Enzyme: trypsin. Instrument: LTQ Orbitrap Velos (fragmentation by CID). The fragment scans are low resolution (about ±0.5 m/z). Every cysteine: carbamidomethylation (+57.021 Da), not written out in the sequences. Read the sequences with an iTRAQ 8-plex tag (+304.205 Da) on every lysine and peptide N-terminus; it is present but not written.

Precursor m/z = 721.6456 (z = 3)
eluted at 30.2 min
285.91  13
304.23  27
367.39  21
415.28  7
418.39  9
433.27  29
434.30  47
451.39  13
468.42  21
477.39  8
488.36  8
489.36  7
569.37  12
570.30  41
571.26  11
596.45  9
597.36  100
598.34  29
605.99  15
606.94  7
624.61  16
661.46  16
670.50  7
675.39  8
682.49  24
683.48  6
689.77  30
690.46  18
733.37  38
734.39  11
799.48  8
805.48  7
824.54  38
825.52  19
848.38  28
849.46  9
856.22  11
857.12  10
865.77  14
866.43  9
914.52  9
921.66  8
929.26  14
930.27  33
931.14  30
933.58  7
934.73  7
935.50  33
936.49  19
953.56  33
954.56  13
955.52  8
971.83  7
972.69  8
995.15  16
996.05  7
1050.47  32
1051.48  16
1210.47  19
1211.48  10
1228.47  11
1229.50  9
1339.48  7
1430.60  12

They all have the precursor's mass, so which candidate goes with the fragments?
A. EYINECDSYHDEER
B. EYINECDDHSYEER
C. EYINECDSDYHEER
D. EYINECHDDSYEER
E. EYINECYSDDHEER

C; EYINECDSDYHEER.

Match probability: 99%
Explained peaks:
| m/z | ion |
|---|---|
| 597.36 | b2+ |
| 434.30 | b1+ |
| 570.30 | y4+ |
| 733.37 | y5+ |
| 824.54 | b4+ |
| 930.27 | b12++ |
| 935.50 | y7+ or b5-H2O+ |
| 953.56 | b5+ |
| 1050.47 | y8+ |
| 598.34 | b2+ isotope |
| 433.27 | y3+ |
| 848.38 | y6+ |
| 304.23 | y2+ |
| 682.49 | a3+ |
| 468.42 | y7++ |
| 367.39 | y5++ |
| 825.52 | b4+ isotope |
| 1210.47 | y9+ |
| 995.15 | b13++ |
| 1051.48 | y8+ isotope |
| 661.46 | y10-H2O++ |
| 605.99 | y9++ or b7-H2O++ |
| 865.77 | b11++ or y13++ |
| 285.91 | y4++ |
| 954.56 | b5+ isotope |
| 569.37 | a2+ |
| 1430.60 | b9+ |
| 1228.47 | b7+ |
| 571.26 | y4+ isotope |
| 734.39 | y5+ isotope |
| 1211.48 | y9+ isotope |
| 1229.50 | b7+ isotope |
| 849.46 | y6+ isotope |
| 921.66 | b12-H2O++ |
| 477.39 | b5++ |
| 415.28 | y3-H2O+ |
| 670.50 | y10++ |
| 1339.48 | y10+ |